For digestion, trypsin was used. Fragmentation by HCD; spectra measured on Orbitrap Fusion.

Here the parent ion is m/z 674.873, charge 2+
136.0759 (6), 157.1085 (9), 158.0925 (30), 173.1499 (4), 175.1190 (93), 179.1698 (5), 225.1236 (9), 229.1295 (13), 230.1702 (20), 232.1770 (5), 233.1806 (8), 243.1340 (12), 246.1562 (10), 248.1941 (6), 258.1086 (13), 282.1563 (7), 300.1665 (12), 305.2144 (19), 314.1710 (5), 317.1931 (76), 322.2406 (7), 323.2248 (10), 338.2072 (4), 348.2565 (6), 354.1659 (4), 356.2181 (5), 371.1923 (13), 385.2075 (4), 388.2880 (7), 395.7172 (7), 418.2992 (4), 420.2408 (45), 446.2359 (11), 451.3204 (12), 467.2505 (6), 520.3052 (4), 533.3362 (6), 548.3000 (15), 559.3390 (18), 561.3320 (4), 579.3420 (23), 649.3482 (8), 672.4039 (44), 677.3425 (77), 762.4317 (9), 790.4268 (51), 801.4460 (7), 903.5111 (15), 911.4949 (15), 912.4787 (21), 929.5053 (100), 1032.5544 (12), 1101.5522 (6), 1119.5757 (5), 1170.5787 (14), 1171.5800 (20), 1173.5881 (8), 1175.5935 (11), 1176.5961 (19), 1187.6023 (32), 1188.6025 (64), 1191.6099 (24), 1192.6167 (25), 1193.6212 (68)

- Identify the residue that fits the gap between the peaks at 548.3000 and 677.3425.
  A difference of 129.0425 is observed; it matches glutamate (E), residue mass 129.0426.

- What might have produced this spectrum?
  [+304.2071]-DQELLEAAR - firm

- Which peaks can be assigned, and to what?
  157.1085 = y1-H2O; 158.0925 = y1-NH3; 175.1190 = y1; 225.1236 = internal EL-H2O; 229.1295 = y2-NH3; 243.1340 = internal EL; 246.1562 = y2; 258.1086 = internal QE; 300.1665 = y3-NH3; 305.2144 = tag ion; 314.1710 = internal LEA; 317.1931 = y3; 338.2072 = internal ELL-H2O; 356.2181 = internal ELL; 371.1923 = internal QEL; 385.2075 = internal LEAA; 420.2408 = b1; 446.2359 = y4; 520.3052 = a2; 548.3000 = b2; 649.3482 = a3; 672.4039 = y6; 677.3425 = b3; 762.4317 = a4; 790.4268 = b4; 801.4460 = y7; 903.5111 = b5; 911.4949 = y8-H2O; 912.4787 = y8-NH3; 929.5053 = y8; 1032.5544 = b6